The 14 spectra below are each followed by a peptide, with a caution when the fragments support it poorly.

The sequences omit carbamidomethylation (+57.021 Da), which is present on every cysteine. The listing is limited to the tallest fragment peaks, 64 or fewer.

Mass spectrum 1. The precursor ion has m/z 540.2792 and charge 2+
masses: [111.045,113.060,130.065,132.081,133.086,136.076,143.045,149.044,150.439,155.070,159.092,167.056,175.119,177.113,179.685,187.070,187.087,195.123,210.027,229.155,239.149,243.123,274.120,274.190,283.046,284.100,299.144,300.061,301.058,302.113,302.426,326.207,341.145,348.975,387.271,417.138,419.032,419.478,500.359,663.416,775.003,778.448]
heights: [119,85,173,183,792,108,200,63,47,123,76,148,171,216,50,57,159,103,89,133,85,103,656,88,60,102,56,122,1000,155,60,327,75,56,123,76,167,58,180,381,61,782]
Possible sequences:
- DWDYLLVR [99%]
Fragment annotation: {"y1 +R": 175.12, "y2 +V": 274.19, "y3 +L": 387.27, "y4 +L": 500.36, "y5 +Y": 663.42, "y6 +D": 778.45, "b2 +DW": 302.11, "b3 +D": 417.14, "b2-H2O": 284.10, "a2": 274.12, "imm Y": 136.08, "imm W": 159.09}

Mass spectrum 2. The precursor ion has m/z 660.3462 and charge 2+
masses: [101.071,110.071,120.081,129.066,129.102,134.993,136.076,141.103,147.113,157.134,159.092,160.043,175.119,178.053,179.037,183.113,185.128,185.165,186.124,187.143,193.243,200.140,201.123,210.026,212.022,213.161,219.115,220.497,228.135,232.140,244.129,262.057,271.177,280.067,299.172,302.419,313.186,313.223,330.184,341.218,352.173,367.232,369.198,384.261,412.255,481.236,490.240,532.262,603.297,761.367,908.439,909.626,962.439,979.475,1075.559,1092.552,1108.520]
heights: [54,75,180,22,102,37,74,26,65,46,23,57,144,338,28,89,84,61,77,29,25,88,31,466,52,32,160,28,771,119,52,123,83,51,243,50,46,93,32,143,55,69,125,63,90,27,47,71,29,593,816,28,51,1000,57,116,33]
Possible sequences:
- AGVIAFTGAYHGR [99%]
Fragment annotation: {"y1 +R": 175.12, "y2 +G": 232.14, "y3 +H": 369.20, "y4 +Y": 532.26, "y5 +A": 603.30, "y7 +TG": 761.37, "y8 +F": 908.44, "y9 +A": 979.48, "y9^2": 490.24, "y10 +I": 1092.55, "b2 +AG": 129.07, "b3 +V": 228.14, "b4 +I": 341.22, "b5 +A": 412.26, "y3-NH3": 352.17, "y9-NH3": 962.44, "y9-H2O^2": 481.24, "a2": 101.07, "a3": 200.14, "a4": 313.22, "a5": 384.26, "int(IA-CO)": 157.13, "int(IA)": 185.13, "int(VI-CO)": 185.17, "int(VI)": 213.16, "imm H": 110.07, "imm F": 120.08, "imm Y": 136.08}

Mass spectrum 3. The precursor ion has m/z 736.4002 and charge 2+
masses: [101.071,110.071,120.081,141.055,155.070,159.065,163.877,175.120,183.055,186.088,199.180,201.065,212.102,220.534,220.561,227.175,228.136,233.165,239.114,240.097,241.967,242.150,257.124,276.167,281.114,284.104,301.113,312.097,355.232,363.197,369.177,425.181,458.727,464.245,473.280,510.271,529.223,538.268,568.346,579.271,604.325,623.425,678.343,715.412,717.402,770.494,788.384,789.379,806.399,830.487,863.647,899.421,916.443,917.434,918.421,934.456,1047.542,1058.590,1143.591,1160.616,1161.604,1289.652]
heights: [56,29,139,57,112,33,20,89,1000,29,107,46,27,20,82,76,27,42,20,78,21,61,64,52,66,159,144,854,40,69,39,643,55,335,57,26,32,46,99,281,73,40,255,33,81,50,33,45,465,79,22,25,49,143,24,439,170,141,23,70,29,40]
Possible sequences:
- ANDIDLLLMGAVAR [90%]
Fragment annotation: {"y1 +R": 175.12, "y5": 473.28, "y6 +M": 604.33, "y7 +L": 717.40, "y8 +L": 830.49, "y10 +DL": 1058.59, "b2 +AN": 186.09, "b3 +D": 301.11, "b5 +ID": 529.22}

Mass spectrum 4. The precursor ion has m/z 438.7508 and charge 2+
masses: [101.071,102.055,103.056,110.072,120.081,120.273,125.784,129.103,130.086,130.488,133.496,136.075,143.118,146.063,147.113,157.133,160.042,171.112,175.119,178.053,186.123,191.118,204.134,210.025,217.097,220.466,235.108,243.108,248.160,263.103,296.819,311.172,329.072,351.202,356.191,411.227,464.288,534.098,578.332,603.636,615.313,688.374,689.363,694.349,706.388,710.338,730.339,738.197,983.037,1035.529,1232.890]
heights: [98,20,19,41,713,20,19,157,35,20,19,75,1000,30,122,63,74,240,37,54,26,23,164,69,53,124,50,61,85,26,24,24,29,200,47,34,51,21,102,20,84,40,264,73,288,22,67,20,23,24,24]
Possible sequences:
- AVQNLFGK [99%]
Fragment annotation: {"y1 +K": 147.11, "y2 +G": 204.13, "y3 +F": 351.20, "y4 +L": 464.29, "y5 +N": 578.33, "y6 +Q": 706.39, "b2 +AV": 171.11, "y1-H2O": 129.10, "y1-NH3": 130.09, "y2-H2O": 186.12, "y6-NH3": 689.36, "a2": 143.12, "int(QN)": 243.11, "int(QNL)": 356.19, "imm Q": 101.07, "imm F": 120.08}

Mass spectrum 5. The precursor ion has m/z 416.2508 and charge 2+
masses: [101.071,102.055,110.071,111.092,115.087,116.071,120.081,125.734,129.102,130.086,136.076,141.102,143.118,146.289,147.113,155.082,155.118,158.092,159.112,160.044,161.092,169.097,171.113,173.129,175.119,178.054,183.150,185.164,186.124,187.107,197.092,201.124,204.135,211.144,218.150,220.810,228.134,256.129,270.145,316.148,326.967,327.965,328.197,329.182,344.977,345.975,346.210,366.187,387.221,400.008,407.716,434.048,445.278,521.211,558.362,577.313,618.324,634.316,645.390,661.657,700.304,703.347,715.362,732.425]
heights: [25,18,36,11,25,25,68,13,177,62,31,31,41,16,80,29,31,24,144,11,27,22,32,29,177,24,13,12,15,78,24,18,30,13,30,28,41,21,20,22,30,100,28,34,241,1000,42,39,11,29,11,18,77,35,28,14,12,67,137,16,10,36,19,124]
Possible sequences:
- VSSIVQAK [99%]
Fragment annotation: {"y1 +K": 147.11, "y2 +A": 218.15, "y3 +Q": 346.21, "y4 +V": 445.28, "y5 +I": 558.36, "y6 +S": 645.39, "y7 +S": 732.43, "b2 +VS": 187.11, "b4 +SI": 387.22, "y1-H2O": 129.10, "y1-NH3": 130.09, "y2-NH3": 201.12, "y3-H2O": 328.20, "y3-NH3": 329.18, "b2-H2O": 169.10, "b3-H2O": 256.13, "a2": 159.11, "imm Q": 101.07}

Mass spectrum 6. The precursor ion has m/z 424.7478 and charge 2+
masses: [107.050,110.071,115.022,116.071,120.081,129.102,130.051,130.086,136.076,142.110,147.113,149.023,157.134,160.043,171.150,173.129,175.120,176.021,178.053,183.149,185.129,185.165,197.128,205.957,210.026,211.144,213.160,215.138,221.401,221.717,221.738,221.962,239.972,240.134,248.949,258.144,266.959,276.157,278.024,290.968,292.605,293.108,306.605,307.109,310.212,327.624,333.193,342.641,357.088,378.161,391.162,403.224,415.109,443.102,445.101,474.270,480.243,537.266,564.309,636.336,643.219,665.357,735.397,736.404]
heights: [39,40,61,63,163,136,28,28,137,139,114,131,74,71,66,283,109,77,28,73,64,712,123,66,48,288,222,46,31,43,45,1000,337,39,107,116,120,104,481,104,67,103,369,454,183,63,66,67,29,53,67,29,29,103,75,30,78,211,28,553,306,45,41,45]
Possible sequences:
- LVVGGFEK [99%]
Fragment annotation: {"y1 +K": 147.11, "y2 +E": 276.16, "y4 +GF": 480.24, "y5 +G": 537.27, "y6 +V": 636.34, "y7 +V": 735.40, "b2 +LV": 213.16, "y1-H2O": 129.10, "y1-NH3": 130.09, "y2-H2O": 258.14, "a2": 185.17, "int(GGFE)": 391.16, "imm F": 120.08}

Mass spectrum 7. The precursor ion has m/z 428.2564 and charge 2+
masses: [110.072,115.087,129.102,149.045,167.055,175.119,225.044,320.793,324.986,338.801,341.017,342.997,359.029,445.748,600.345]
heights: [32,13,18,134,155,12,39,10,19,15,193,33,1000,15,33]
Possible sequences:
- AALAERPK [60%]
Fragment annotation: {"y5": 600.35, "y1-H2O": 129.10, "a2": 115.09}

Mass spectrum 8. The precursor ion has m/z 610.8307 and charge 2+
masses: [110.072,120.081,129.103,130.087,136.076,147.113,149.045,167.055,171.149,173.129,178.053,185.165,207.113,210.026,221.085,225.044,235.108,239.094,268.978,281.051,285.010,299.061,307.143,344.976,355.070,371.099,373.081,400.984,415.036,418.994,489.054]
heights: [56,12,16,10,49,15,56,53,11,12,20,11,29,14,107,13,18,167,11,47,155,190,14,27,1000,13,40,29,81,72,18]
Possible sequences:
- YAADALLAVDAK [60%]
Fragment annotation: {"y1 +K": 147.11, "b2 +YA": 235.11, "y1-H2O": 129.10, "y1-NH3": 130.09, "a2": 207.11, "imm Y": 136.08}

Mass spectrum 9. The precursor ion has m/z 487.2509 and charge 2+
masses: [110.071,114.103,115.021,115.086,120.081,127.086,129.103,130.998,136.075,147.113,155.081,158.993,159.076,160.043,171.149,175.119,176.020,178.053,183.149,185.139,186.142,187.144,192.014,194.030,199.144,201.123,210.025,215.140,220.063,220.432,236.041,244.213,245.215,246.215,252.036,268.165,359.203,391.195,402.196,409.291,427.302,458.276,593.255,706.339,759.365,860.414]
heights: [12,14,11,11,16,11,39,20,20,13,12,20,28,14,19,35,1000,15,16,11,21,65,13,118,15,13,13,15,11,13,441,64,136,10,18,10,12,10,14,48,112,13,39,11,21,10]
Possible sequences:
- IGPLSDSER [90%]
Fragment annotation: {"y1 +R": 175.12, "y3 +SE": 391.20, "y5 +SD": 593.26, "y6 +L": 706.34, "y7^2 +P": 402.20, "y8 +G": 860.41, "b3 +IGP": 268.17}

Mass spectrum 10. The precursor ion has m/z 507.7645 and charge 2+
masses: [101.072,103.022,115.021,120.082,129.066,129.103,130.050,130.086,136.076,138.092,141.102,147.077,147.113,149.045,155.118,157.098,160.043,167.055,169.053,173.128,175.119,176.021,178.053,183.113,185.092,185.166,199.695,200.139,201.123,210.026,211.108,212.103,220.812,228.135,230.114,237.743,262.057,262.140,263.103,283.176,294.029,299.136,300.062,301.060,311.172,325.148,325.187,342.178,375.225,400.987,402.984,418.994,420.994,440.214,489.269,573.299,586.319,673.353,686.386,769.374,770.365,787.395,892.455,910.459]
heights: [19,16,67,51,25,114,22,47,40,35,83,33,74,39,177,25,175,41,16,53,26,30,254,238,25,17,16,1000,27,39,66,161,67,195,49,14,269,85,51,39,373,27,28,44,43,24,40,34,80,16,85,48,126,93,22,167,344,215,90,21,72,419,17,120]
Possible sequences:
- NLNSPNLDK [99%]
Fragment annotation: {"y1 +K": 147.11, "y2 +D": 262.14, "y3 +L": 375.23, "y4 +N": 489.27, "y5 +P": 586.32, "y6 +S": 673.35, "y7 +N": 787.40, "b2 +NL": 228.14, "b3 +N": 342.18, "y1-H2O": 129.10, "y1-NH3": 130.09, "y7-NH3": 770.37, "b2-NH3": 211.11, "b3-NH3": 325.15, "a2": 200.14, "int(SP-CO)": 157.10, "int(SP)": 185.09, "int(PN)": 212.10, "int(NSP)": 299.14, "int(PNL)": 325.19, "int(PNLD)": 440.21}

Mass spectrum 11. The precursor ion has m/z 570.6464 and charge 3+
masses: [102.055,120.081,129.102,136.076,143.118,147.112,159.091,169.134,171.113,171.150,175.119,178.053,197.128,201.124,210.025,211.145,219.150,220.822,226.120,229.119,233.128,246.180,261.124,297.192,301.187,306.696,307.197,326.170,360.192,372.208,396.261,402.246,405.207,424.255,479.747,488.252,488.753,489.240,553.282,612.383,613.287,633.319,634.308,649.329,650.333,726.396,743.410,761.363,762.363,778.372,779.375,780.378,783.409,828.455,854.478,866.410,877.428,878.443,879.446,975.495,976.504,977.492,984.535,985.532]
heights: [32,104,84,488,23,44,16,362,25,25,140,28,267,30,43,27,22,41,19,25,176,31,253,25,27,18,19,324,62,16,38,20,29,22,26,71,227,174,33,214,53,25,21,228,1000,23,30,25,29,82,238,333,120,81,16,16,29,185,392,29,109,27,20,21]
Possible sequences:
- NRVNELGVSEPLVQR [90%]
Fragment annotation: {"y1 +R": 175.12, "y3 +VQ": 402.25, "y5 +PL": 612.38, "y5^2": 306.70, "y7 +SE": 828.46, "y9 +GV": 984.54, "b6": 726.40, "b7 +G": 783.41, "imm E": 102.06, "y9 isotope": 985.53}

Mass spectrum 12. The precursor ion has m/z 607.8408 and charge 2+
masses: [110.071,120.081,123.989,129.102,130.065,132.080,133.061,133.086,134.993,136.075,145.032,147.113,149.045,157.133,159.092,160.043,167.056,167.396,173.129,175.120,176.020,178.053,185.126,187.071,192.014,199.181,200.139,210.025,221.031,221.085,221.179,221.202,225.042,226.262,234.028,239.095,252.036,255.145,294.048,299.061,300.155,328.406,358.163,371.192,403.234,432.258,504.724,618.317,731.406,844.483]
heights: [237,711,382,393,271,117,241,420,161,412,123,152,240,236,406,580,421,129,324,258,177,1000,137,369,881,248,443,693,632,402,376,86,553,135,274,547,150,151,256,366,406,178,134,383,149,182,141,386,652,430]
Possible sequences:
- GELAILADSGIR [99%]
Fragment annotation: {"y1 +R": 175.12, "y4 +SGI": 432.26, "y6 +AD": 618.32, "y7 +L": 731.41, "y8 +I": 844.48, "b2 +GE": 187.07, "b3 +L": 300.16, "b4 +A": 371.19}

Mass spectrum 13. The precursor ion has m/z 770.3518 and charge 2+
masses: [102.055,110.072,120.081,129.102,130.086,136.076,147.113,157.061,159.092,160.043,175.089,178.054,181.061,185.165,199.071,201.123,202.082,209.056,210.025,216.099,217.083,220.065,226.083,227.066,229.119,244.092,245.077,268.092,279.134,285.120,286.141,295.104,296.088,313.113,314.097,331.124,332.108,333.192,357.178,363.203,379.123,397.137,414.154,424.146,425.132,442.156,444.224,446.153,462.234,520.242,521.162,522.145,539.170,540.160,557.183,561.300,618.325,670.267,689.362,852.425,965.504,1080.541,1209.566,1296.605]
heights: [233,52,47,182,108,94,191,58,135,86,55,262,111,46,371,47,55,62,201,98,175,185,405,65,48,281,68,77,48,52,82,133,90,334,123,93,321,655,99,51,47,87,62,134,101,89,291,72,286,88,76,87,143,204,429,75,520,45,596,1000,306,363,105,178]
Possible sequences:
- ENSEDIYAGVEWK [99%]
Fragment annotation: {"y1 +K": 147.11, "y2 +W": 333.19, "y3 +E": 462.23, "y4 +V": 561.30, "y5 +G": 618.33, "y6 +A": 689.36, "y7 +Y": 852.43, "y8 +I": 965.50, "y9 +D": 1080.54, "y10 +E": 1209.57, "y11 +S": 1296.61, "b2 +EN": 244.09, "b3 +S": 331.12, "y1-H2O": 129.10, "y1-NH3": 130.09, "y3-H2O": 444.22, "b2-H2O": 226.08, "b2-NH3": 227.07, "b3-H2O": 313.11, "b3-NH3": 314.10, "b4-H2O": 442.16, "b5-H2O": 557.18, "b6-H2O": 670.27, "a1": 102.06, "a2": 216.10, "int(SE-H2O)": 199.07, "int(DI-CO)": 201.12, "int(NS)": 202.08, "int(SE)": 217.08, "int(DI)": 229.12, "int(ED)": 245.08, "int(GVE)": 286.14, "int(SED)": 332.11, "int(AGVE)": 357.18, "int(NSED)": 446.15, "imm Y": 136.08, "imm W": 159.09}

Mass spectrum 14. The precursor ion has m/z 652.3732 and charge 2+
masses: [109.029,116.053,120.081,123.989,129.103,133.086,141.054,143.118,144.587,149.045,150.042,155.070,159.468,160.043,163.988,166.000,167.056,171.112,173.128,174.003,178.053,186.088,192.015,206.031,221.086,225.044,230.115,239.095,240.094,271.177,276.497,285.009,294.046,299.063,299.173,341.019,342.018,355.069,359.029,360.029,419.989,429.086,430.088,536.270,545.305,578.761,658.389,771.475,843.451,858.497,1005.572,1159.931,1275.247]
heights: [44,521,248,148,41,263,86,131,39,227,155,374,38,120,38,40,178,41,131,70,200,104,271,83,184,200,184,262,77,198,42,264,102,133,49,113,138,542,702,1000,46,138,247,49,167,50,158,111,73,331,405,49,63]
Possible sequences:
- AGGIFSILGELAR [99%]
Fragment annotation: {"y5": 545.31, "y6 +L": 658.39, "y7 +I": 771.48, "y8 +S": 858.50, "y9 +F": 1005.57, "b3 +AGG": 186.09, "b4 +I": 299.17, "a4": 271.18, "imm F": 120.08}

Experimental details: Protease for the digest: trypsin. Source instrument: Orbitrap Fusion. Peaks come from MaxQuant's processed lists, in which most multiply charged fragments are given as 1+.